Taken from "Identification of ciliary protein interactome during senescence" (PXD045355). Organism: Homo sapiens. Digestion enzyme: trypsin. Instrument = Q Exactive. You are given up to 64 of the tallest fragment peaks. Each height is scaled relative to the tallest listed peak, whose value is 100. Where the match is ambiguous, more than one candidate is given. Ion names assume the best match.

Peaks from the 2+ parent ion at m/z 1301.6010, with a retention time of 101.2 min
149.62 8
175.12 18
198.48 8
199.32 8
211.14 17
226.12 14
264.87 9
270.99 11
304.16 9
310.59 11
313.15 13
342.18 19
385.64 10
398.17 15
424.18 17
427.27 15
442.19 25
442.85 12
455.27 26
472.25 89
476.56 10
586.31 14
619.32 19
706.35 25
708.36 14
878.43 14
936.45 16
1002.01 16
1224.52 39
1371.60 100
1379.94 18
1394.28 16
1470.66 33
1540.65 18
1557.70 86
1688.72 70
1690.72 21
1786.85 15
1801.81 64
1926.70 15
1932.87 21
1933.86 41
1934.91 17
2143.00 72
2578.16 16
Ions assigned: 175.12 is y1, 304.16 is y2, 472.25 is y4, 619.32 is y5, 706.35 is y6, 936.45 is y8, 1224.52 is y10, 1371.60 is y11, 1470.66 is y12, 1557.70 is y13, 1688.72 is y14, 1801.81 is y15, 1932.87 is y16, 2143.00 is y18, 1540.65 is y13-NH3, 313.15 is b4-H2O, 442.19 is b5-H2O, 211.14 is internal PL, 342.18 is internal PLM, 586.31 is internal PLMLM
Suggested sequence: GTATEPLMLMSVFC(cam)QTESFPAER, confident, 99%
Chemical formula: C112H176N28O37S3; Precursor error: -1.5 ppm; Explained intensity: 67%; Bonds covered: 14 of 22; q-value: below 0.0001; From protein: CTTNBP2 N-terminal-like protein (CTTNBP2NL, Q9P2B4); Residues: 299-321; Observed mass: 2601.187 Da; Residues the ladder does not order: G1-E5, P6-L7, C14-Q15, T16-E17, P20-A21